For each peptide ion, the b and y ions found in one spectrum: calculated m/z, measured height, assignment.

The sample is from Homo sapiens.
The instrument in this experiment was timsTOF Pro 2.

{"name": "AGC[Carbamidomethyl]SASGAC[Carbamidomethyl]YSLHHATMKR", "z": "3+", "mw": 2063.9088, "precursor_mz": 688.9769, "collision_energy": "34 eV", "mass_to_charge": [289.096, 440.732, 535.302, 606.339, 702.337, 737.856, 743.398, 766.366, 809.883, 880.457, 888.917, 993.541, 997.443, 1080.573], "abundance": [172, 566, 191, 235, 134, 999, 261, 210, 439, 484, 286, 178, 713, 70], "annotation": ["b3", "y7^2+", "y4", "y5", "y11^2+", "y12^2+", "y6", "y13^2+", "y14^2+", "y7", "y16^2+", "y8", "y18^2+", "y9"]}

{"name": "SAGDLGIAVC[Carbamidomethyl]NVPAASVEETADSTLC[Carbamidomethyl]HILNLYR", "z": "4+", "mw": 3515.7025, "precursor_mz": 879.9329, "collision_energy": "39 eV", "mass_to_charge": [444.209, 544.787, 565.309, 614.314, 678.393, 967.967, 1088.567, 1096.536, 1157.562, 1180.581, 1201.651, 1396.689], "abundance": [117, 234, 117, 999, 638, 478, 255, 159, 244, 255, 106, 213], "annotation": ["b5", "y8^2+", "y4", "b7", "y5", "y16^2+", "y8", "y19^2+", "b12", "y21^2+", "y9", "b15"]}

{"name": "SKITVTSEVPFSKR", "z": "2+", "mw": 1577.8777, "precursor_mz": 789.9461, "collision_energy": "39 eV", "mass_to_charge": [329.218, 390.246, 430.266, 529.334, 630.382, 634.367, 717.414, 733.436, 846.457, 862.478, 945.525, 949.510, 1050.558, 1149.626, 1250.674, 1276.678, 1363.758, 1404.773], "abundance": [349, 75, 185, 554, 150, 438, 527, 363, 410, 137, 178, 157, 370, 192, 999, 253, 315, 150], "annotation": ["b3", "y3", "b4", "b5", "b6", "y5", "b7", "y6", "b8", "y7", "b9", "y8", "y9", "y10", "y11", "b12", "y12", "b13"]}

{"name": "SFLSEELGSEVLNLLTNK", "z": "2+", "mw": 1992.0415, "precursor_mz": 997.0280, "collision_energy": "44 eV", "mass_to_charge": [235.108, 348.192, 362.203, 475.287, 564.266, 588.372, 693.309, 702.414, 806.393, 815.499, 914.567, 950.447, 1043.609, 1130.642, 1187.663, 1300.747, 1558.832], "abundance": [621, 292, 901, 146, 244, 171, 999, 329, 268, 439, 670, 134, 244, 414, 122, 268, 317], "annotation": ["b2", "b3", "y3", "y4", "b5", "y5", "b6", "y6", "b7", "y7", "y8", "b9", "y9", "y10", "y11", "y12", "y14"]}

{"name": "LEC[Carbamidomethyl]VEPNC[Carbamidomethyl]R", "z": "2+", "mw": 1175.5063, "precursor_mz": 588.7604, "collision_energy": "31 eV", "mass_to_charge": [243.134, 335.150, 403.165, 449.193, 502.233, 546.245, 675.288, 774.356, 934.387], "abundance": [131, 166, 182, 270, 40, 999, 373, 262, 230], "annotation": ["b2", "y2", "b3", "y3", "b4", "y4", "y5", "y6", "y7"]}

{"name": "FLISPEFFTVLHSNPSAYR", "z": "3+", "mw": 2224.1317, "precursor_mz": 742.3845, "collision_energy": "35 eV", "mass_to_charge": [261.160, 409.219, 461.276, 522.765, 572.299, 593.304, 622.823, 687.371, 707.347, 769.891, 794.379, 882.939, 908.967, 926.455, 931.438, 981.508, 982.997, 1044.522, 1143.591, 1244.638, 1391.707, 1538.775], "abundance": [932, 891, 391, 459, 702, 797, 999, 135, 580, 459, 351, 770, 797, 904, 810, 283, 149, 580, 297, 270, 297, 135], "annotation": ["b2", "y3", "b4", "y9^2+", "y10^2+", "y5", "y11^2+", "b6", "y6", "y13^2+", "y7", "y15^2+", "b16^2+", "y16^2+", "y8", "b8", "y17^2+", "y9", "y10", "y11", "y12", "y13"]}

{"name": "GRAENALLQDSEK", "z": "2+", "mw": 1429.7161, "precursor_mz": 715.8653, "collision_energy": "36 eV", "mass_to_charge": [276.155, 363.187, 414.210, 478.214, 528.253, 599.290, 606.273, 712.374, 719.357, 825.458, 832.441, 903.478, 953.516, 1068.543, 1217.601, 1284.618], "abundance": [158, 776, 618, 657, 907, 486, 999, 526, 473, 631, 579, 131, 355, 342, 184, 381], "annotation": ["y2", "y3", "b4", "y4", "b5", "b6", "y5", "b7", "y6", "b8", "y7", "y8", "b9", "b10", "y11", "b12"]}

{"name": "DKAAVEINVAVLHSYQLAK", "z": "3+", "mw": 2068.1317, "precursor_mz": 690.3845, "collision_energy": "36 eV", "mass_to_charge": [218.150, 244.129, 331.234, 355.198, 386.203, 423.727, 470.759, 480.269, 485.272, 506.277, 614.314, 614.856, 622.356, 671.878, 709.388, 792.941, 841.441, 846.447, 877.994, 913.512, 959.531, 1011.547, 1058.599, 1129.636], "abundance": [585, 554, 273, 172, 999, 226, 367, 601, 78, 258, 398, 211, 203, 437, 211, 336, 195, 523, 375, 445, 211, 273, 180, 250], "annotation": ["y2", "b2", "y3", "y6^2+", "b4", "y7^2+", "b9^2+", "y8^2+", "b5", "b10^2+", "b6", "y11^2+", "y5", "y12^2+", "y6", "y14^2+", "b8", "y7", "y16^2+", "y17^2+", "y8", "b10", "y9", "y10"]}

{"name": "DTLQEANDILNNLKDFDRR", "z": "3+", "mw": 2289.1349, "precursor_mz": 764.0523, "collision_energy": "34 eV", "mass_to_charge": [217.082, 297.161, 330.166, 331.220, 354.675, 418.722, 458.225, 532.286, 587.267, 589.307, 593.315, 645.849, 658.304, 702.391, 759.905, 772.347, 816.926, 852.445, 887.374, 916.966, 980.468, 980.995, 1037.537, 1227.585], "abundance": [490, 215, 480, 279, 299, 220, 485, 142, 401, 548, 235, 421, 171, 225, 215, 206, 475, 289, 176, 999, 157, 377, 250, 108], "annotation": ["b2", "y4^2+", "b3", "y2", "y5^2+", "y6^2+", "b4", "y8^2+", "b5", "y9^2+", "y4", "y10^2+", "b6", "y11^2+", "y12^2+", "b7", "y13^2+", "y14^2+", "b8", "y15^2+", "b17^2+", "y16^2+", "y17^2+", "b11"]}

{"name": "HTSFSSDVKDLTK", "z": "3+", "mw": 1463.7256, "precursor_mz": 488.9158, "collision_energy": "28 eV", "mass_to_charge": [326.146, 361.245, 453.251, 473.214, 476.271, 560.246, 604.366, 647.278, 703.435, 762.305, 905.494, 1139.594], "abundance": [670, 999, 488, 420, 477, 148, 568, 125, 114, 307, 261, 738], "annotation": ["b3", "y3", "y8^2+", "b4", "y4", "b5", "y5", "b6", "y6", "b7", "y8", "y10"]}

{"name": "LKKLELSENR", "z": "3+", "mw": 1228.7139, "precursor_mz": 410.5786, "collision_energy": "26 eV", "mass_to_charge": [242.186, 289.162, 471.287, 494.775, 505.237, 528.308, 558.822, 612.408, 618.321, 747.363, 860.447], "abundance": [447, 999, 388, 850, 149, 745, 492, 820, 403, 835, 999], "annotation": ["b2", "y2", "b8^2+", "y8^2+", "y4", "b9^2+", "y9^2+", "b5", "y5", "y6", "y7"]}

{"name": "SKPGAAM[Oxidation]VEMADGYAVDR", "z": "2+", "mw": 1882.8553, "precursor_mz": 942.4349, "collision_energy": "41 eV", "mass_to_charge": [389.214, 680.336, 866.400, 997.441, 1018.470, 1443.624, 1594.724], "abundance": [245, 528, 999, 189, 189, 923, 189], "annotation": ["y3", "y6", "y8", "y9", "b10", "y13", "b16"]}